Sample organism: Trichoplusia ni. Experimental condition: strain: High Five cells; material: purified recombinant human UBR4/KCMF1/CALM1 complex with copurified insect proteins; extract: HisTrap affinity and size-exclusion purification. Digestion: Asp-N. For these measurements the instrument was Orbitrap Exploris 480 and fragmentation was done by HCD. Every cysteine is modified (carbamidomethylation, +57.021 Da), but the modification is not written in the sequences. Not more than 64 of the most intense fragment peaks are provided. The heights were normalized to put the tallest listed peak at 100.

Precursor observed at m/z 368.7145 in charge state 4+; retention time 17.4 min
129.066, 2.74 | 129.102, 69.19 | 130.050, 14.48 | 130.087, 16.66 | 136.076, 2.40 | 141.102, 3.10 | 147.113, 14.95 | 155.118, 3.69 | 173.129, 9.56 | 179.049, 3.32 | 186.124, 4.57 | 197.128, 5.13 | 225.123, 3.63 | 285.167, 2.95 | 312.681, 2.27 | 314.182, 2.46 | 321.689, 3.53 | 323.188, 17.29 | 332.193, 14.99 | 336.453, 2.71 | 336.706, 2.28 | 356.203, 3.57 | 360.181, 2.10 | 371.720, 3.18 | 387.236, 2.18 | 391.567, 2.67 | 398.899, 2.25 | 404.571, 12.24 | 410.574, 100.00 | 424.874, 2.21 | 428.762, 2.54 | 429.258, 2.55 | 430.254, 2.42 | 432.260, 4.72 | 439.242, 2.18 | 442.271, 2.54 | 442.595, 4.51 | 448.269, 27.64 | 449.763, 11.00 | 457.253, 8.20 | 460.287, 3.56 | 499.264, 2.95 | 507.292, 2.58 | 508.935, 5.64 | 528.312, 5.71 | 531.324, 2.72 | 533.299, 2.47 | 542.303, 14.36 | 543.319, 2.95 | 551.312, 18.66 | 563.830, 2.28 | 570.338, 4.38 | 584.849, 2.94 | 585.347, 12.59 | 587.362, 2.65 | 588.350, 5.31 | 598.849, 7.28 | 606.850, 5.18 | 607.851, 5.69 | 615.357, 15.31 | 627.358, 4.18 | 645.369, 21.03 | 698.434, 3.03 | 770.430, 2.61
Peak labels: 147.11 -> y1 +K, 332.19 -> y4 +GGA, 460.29 -> y5 +K, 531.32 -> y6 +A, 588.35 -> y7 +G, 645.37 -> y8 +G, 323.19 -> y8^2+, 387.24 -> y9^2+ +K, 391.57 -> y13^3+, 615.36 -> y14^2+ +G, 410.57 -> y14^3+, 448.27 -> y15^3+ +L, 336.45 -> y15^4+, 130.05 -> b1 +[+42.0106]-S, 129.10 -> y1-H2O, 130.09 -> y1-NH3, 314.18 -> y4-H2O, 606.85 -> y14-NH3^2+, 225.12 -> b2-H2O, 129.07 -> int GA, 186.12 -> int KG, 285.17 -> int GAR, 356.20 -> int GARA, 336.71 -> y15^4+ iso1
Proposed peptides:
1) [+42.0106]-SLGARATKGGAKGGAK | 99%
PTMs: acetylation on the N-terminus | Chemical formula: C61H110N22O20 | Calculated monoisotopic mass: 1470.8267 Da | Matched intensity: 64% | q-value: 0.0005 | Source protein: Protein lingerer-like (LOC113503108, A0A7E5WKS7) | Location: 2-17 | Organism: Trichoplusia ni